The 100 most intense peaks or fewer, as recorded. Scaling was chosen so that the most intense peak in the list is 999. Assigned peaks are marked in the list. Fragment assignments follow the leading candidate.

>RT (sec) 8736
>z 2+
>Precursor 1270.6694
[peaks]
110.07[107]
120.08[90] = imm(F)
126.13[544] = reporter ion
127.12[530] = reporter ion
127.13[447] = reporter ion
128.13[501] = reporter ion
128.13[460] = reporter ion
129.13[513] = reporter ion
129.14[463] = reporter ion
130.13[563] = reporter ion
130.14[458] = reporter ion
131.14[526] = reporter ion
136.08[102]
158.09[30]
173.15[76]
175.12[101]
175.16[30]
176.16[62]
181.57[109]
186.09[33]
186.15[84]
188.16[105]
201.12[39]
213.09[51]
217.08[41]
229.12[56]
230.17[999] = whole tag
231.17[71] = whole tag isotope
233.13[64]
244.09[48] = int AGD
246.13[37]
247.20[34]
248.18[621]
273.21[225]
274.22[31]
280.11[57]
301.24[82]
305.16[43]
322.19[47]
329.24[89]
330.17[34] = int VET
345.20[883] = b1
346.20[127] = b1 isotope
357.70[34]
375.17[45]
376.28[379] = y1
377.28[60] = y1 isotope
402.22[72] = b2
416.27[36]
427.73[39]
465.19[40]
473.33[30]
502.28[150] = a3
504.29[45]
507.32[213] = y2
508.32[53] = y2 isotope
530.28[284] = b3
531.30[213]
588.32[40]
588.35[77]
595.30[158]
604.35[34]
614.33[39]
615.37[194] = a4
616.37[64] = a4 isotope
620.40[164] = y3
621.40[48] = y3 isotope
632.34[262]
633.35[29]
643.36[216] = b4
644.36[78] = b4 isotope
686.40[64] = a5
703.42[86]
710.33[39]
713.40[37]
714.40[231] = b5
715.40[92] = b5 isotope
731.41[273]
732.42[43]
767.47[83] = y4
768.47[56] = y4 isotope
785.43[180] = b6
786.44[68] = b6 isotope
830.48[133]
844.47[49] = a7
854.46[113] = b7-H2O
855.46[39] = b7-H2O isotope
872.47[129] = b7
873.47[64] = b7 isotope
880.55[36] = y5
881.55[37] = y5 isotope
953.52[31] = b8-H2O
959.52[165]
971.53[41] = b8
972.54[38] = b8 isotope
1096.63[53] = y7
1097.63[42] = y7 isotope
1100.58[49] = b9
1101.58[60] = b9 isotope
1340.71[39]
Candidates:
  [TMT6plex]-N[Deamidated]GQLAASVETAGDSELFLMK[TMT6plex] (99%)
Modifications: a TMT 6/10/11-plex tag on the N-terminus, deamidation on N1 and a TMT 6/10/11-plex tag on K20
Precursor mass error: -0.1 ppm
Intensity explained: 72%
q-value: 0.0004
From protein: Fascin (Fscn1, Q61553)

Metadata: Source species: Mus musculus. The sample: strain: C57BL/6J background; material: hippocampus; time: postnatal day 20; extract: total proteome (phospho-enrichment flow-through), high-pH reversed-phase fraction; tmt mix: 5 control and 5 Ndr1/2 double knockout hippocampi; fraction: high-pH fraction 4. The peptides result from digestion with trypsin. Instrument used: Orbitrap Eclipse. Fragmentation used: HCD.